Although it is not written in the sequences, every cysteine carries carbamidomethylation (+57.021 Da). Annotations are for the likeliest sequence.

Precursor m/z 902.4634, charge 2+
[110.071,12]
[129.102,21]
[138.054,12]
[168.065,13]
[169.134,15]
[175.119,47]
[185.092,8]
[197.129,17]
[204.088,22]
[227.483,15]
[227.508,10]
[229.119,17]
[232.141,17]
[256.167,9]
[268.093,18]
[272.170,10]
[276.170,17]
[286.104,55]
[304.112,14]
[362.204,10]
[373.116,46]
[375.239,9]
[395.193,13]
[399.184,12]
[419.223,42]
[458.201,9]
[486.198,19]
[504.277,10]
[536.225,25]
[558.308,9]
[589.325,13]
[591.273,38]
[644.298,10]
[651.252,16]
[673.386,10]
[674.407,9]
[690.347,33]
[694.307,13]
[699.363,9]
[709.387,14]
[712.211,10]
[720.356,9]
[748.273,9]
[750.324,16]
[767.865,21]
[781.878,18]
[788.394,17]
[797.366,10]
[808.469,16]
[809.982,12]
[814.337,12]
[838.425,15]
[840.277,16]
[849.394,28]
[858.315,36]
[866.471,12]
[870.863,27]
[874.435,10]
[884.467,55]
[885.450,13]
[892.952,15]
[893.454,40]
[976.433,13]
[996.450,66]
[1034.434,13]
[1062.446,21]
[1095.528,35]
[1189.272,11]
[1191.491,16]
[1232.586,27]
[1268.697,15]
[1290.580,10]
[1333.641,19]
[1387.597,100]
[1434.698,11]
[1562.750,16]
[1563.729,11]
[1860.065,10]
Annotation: immonium H = 110.071, y1 = 175.119, y4 = 536.225, y5 = 651.252, b7 = 709.387, y6 = 750.324, y14++ = 781.878, b8 = 808.469, y15++ = 838.425, y7 = 849.394, precursor-H2O++ = 893.454, y8 = 996.450, y9 = 1095.528, y10 = 1232.586, b12 = 1268.697, y11 = 1333.641, y12 = 1434.698, y14 = 1562.750
Leading candidate: KLGATTHVFVVDCSNR
Probability: 99%
Lower-ranked matches: none found
Theoretical neutral mass: 1802.9098 Da
Mass error: +1.4 ppm
Explained intensity: 29%
Bond coverage: 12 of 15
From protein: 17beta-estradiol 17-dehydrogenase (HSD17B13, Q29RS1)
Protein positions: 82-97
Species: Bos taurus
Neutral mass: 1802.912 Da

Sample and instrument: Sample from Bos taurus. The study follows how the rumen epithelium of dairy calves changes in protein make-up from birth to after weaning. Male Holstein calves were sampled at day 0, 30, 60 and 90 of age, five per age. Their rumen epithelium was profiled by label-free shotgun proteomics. The sample: strain: Holstein; material: rumen epithelium. The enzyme used for digestion was trypsin. MS2 spectra: HCD, acquired on Q Exactive HF.